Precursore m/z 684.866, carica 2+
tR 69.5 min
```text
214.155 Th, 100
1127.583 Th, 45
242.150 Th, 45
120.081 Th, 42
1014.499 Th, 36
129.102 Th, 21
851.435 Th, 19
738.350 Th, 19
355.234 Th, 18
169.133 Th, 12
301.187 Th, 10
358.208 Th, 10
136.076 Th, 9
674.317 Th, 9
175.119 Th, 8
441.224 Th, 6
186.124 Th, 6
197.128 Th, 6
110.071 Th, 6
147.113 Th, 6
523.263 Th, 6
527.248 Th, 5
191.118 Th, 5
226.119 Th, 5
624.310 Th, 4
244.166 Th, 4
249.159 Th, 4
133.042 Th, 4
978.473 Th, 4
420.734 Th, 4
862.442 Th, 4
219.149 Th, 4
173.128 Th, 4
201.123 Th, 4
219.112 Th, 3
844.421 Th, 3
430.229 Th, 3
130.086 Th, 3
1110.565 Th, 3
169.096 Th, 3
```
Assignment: [Carbamidomethyl]-AILYLNTGYQR (0.65)
Precursor neutral mass: 1367.717 Da
Interpreted peaks:
```text
214.155 Th, 100 = a2
1127.583 Th, 45 = y9
242.150 Th, 45 = b2
120.081 Th, 42 = n/a
1014.499 Th, 36 = y8
129.102 Th, 21 = n/a
851.435 Th, 19 = y7
738.350 Th, 19 = y6
355.234 Th, 18 = b3
169.133 Th, 12 = n/a
301.187 Th, 10 = n/a
358.208 Th, 10 = n/a
136.076 Th, 9 = imm. Y
674.317 Th, 9 = n/a
175.119 Th, 8 = y1
441.224 Th, 6 = n/a
186.124 Th, 6 = n/a
197.128 Th, 6 = n/a
110.071 Th, 6 = n/a
147.113 Th, 6 = n/a
523.263 Th, 6 = y4
527.248 Th, 5 = n/a
191.118 Th, 5 = n/a
226.119 Th, 5 = n/a
624.310 Th, 4 = y5
244.166 Th, 4 = n/a
249.159 Th, 4 = n/a
133.042 Th, 4 = n/a
978.473 Th, 4 = n/a
420.734 Th, 4 = n/a
862.442 Th, 4 = n/a
219.149 Th, 4 = n/a
173.128 Th, 4 = n/a
201.123 Th, 4 = n/a
219.112 Th, 3 = n/a
844.421 Th, 3 = n/a
430.229 Th, 3 = n/a
130.086 Th, 3 = n/a
1110.565 Th, 3 = y9-NH3
169.096 Th, 3 = n/a
```

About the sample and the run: The sample was taken from Homo sapiens. The digesting enzyme was trypsin. Precursors were fragmented using HCD; instrument: Q Exactive.